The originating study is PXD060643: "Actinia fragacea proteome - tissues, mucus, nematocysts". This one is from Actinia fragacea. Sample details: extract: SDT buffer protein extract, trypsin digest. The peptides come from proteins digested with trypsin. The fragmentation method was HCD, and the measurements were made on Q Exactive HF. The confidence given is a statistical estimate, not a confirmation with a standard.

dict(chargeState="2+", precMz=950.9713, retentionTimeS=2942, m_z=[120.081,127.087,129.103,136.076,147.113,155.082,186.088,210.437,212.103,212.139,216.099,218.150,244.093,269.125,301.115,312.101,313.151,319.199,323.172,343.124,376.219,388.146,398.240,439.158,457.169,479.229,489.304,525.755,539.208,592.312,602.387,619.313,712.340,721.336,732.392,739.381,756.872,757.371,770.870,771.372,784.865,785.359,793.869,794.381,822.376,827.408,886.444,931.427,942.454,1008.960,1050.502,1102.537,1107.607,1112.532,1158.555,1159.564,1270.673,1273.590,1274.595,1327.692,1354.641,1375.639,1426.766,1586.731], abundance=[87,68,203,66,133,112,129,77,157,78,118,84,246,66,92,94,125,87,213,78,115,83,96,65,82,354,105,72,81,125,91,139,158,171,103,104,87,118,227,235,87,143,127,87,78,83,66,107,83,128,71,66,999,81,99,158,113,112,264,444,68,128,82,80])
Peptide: NEGSSVGYPGSTYLLTQK (confidence 99%)
Calculated monoisotopic mass: 1899.9214 Da
Precursor mass error: +3.5 ppm
Share of listed intensity explained: 37%
Bond coverage: 11 of 17
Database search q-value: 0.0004
Observed mass: 1899.928 Da
Peak assignments: 129.10 = y1-H2O; 136.08 = imm Y; 147.11 = y1; 216.10 = a2; 244.09 = b2; 301.12 = b3; 376.22 = y3; 388.15 = b4; 457.17 = b5-H2O; 489.30 = y4; 602.39 = y5; 619.31 = int PGSTYL; 942.45 = p-NH3 2+; 1107.61 = y10; 1270.67 = y11; 1327.69 = y12; 1426.77 = y13